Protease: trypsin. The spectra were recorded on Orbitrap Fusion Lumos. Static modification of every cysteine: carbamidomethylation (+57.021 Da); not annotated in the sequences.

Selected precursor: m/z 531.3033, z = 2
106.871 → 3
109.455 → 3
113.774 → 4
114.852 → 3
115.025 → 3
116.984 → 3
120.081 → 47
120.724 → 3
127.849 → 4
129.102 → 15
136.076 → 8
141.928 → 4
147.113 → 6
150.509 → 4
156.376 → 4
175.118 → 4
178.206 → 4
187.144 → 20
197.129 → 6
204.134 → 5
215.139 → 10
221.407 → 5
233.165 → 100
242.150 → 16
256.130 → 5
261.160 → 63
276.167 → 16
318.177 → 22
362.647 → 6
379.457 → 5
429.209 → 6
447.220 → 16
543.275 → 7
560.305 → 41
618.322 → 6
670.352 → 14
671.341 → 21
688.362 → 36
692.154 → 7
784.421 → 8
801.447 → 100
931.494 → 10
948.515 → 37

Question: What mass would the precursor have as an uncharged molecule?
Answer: It comes to 1060.592 Da, via (m/z − 1.00728) × 2.

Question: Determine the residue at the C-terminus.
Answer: The residue is lysine (K).

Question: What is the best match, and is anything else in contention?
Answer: IFLQLENGK
Probability correct: 99%

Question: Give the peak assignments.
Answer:
147.113	y1 +K
204.134	y2 +G
318.177	y3 +N
447.220	y4 +E
560.305	y5 +L
688.362	y6 +Q
801.447	y7 +L
948.515	y8 +F
261.160	b2 +IF
129.102	y1-H2O
429.209	y4-H2O
543.275	y5-NH3
670.352	y6-H2O
671.341	y6-NH3
784.421	y7-NH3
931.494	y8-NH3
233.165	a2
242.150	int. LQ
120.081	Imm-F

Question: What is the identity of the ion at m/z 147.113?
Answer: m/z 147.113 represents y1, namely the last residue (K), charge 1+.

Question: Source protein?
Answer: Uncharacterized protein (Fjoh_4600, A5FB20), residues 91 to 99.